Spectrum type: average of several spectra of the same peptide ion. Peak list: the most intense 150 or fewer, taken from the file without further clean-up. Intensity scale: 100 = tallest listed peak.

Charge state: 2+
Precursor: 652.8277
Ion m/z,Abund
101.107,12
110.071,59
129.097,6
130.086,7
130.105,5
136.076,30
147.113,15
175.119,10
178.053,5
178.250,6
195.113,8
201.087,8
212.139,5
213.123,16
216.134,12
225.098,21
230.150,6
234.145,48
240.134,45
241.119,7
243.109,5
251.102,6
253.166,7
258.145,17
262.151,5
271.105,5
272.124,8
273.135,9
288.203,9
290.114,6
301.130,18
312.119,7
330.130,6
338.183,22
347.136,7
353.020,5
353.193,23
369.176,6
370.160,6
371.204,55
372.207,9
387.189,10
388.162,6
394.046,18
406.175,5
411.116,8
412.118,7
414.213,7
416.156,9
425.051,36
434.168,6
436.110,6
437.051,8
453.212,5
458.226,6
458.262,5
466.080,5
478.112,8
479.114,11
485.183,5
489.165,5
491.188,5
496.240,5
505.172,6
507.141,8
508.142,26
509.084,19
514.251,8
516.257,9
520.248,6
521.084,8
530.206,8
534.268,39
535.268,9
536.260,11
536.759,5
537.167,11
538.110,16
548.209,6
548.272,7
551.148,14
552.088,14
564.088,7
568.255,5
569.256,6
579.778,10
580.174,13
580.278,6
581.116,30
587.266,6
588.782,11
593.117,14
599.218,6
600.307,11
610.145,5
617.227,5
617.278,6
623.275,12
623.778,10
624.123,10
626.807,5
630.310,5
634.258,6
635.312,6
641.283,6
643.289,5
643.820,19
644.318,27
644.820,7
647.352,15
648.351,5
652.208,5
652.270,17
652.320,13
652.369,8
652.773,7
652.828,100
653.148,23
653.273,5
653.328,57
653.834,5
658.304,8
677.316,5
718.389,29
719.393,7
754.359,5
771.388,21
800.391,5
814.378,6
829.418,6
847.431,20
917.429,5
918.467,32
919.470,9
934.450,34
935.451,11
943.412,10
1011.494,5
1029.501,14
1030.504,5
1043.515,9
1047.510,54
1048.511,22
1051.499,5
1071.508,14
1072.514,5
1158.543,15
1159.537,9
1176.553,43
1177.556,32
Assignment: KEEAEALYHSK [high, 99%]
Modified residues: none | Formula: C57H89N15O20 | Calculated monoisotopic mass: 1303.6408 Da | Explained intensity: 63% | Bond coverage: 10 of 10 | Protein: Keratin, type II cytoskeletal 2 epidermal (KRT2, P35908) | Protein positions: 364-374 | Species: Homo sapiens | Residues the ladder does not order: none
Fragment assignments:
| m/z | ion |
|---|---|
| 101.107 | a1 |
| 110.071 | Imm-H |
| 130.086 | y1-NH3 |
| 136.076 | Imm-Y |
| 147.113 | y1 |
| 201.087 | internal EA |
| 216.134 | y2-H2O |
| 225.098 | internal HS |
| 230.150 | a2 |
| 234.145 | y2 |
| 240.134 | b2-H2O |
| 241.119 | b2-NH3 |
| 258.145 | b2 |
| 272.124 | internal AEA |
| 273.135 | internal YH-CO |
| 301.130 | internal YH |
| 312.119 | internal EEA-H2O |
| 330.130 | internal EEA |
| 353.193 | y3-H2O |
| 369.176 | b3-H2O |
| 370.160 | b3-NH3 |
| 371.204 | y3 |
| 372.207 | y3 isotope |
| 387.189 | b3 |
| 388.162 | internal YHS |
| 414.213 | internal LYH |
| 458.226 | b4 |
| 516.257 | y4-H2O |
| 534.268 | y4 |
| 535.268 | y4 isotope |
| 536.260 | b9 2+ |
| 536.759 | b9 2+ isotope |
| 569.256 | b5-H2O |
| 579.778 | b10 2+ |
| 580.278 | b10 2+ isotope |
| 587.266 | b5 |
| 588.782 | y10 2+ |
| 630.310 | a6 |
| 641.283 | b6-NH3 |
| 643.820 | precursor-H2O 2+ |
| 644.318 | precursor-NH3 2+ |
| 644.820 | precursor-NH3 2+ isotope |
| 647.352 | y5 |
| 648.351 | y5 isotope |
| 652.828 | precursor 2+ |
| 653.328 | precursor 2+ isotope |
| 653.834 | precursor 2+ 2nd isotope |
| 658.304 | b6 |
| 718.389 | y6 |
| 719.393 | y6 isotope |
| 754.359 | b7-NH3 |
| 771.388 | b7 |
| 829.418 | y7-H2O |
| 847.431 | y7 |
| 917.429 | b8-NH3 |
| 918.467 | y8 |
| 919.470 | y8 isotope |
| 934.450 | b8 |
| 935.451 | b8 isotope |
| 1029.501 | y9-H2O |
| 1030.504 | y9-H2O isotope |
| 1043.515 | a9 |
| 1047.510 | y9 |
| 1048.511 | y9 isotope |
| 1071.508 | b9 |
| 1072.514 | b9 isotope |
| 1158.543 | b10 |
| 1159.537 | b10 isotope |
| 1176.553 | y10 |
| 1177.556 | y10 isotope |

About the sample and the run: Organism(s): Homo sapiens. The fragments were produced by HCD.